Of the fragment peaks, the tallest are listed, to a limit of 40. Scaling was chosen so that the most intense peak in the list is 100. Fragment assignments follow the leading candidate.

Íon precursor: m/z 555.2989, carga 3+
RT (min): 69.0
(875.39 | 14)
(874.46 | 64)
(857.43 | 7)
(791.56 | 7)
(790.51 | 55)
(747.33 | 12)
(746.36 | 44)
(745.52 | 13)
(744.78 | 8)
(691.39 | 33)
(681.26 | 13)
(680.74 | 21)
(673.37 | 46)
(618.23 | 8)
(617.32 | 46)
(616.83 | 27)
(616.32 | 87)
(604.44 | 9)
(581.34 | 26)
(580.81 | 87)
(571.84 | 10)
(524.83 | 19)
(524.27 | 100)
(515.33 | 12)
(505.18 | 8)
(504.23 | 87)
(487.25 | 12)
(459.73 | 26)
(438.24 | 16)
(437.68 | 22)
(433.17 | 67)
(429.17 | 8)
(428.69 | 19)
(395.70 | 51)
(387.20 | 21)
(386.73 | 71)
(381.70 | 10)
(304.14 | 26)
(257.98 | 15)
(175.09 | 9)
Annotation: 175.09 y1; 304.14 y2; 433.17 y3; 504.23 y4; 617.32 y5; 746.36 y6; 874.46 y7; 437.68 y7 2+; 604.44 b3; 691.39 b4; 790.51 b5; 459.73 b6 2+; 524.27 b7 2+; 580.81 b8 2+; 616.32 b9 2+; 680.74 b10 2+; 745.52 b11 2+; 857.43 y7-NH3; 428.69 y7-H2O 2+; 673.37 b4-H2O; 571.84 b8-H2O 2+; 487.25 y8 2+ or y4-NH3; 515.33 b2-H2O or b7-H2O 2+; 505.18 y4 13C; 618.23 y5 13C; 747.33 y6 13C; 791.56 b5 13C; 875.39 y7 13C
Best match: [TMTpro]-IDASVQELAEER (very high)
Modifications: a TMTpro tag on the N-terminus | Explained intensity: 77% | Bonds covered: 9 of 11 | Neutral mass: 1662.875 Da | Order not shown by the fragments: I1-A3

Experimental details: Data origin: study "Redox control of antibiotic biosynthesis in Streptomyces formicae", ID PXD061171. Taxonomy: Streptomyces formicae. Experimental condition: material: whole-cell biomass; medium: SFM agar; time: 5 days growth. The digest was prepared with trypsin. Acquisition details: instrument Orbitrap Eclipse, fragmentation CID. Fragment m/z values are accurate only to about 0.5.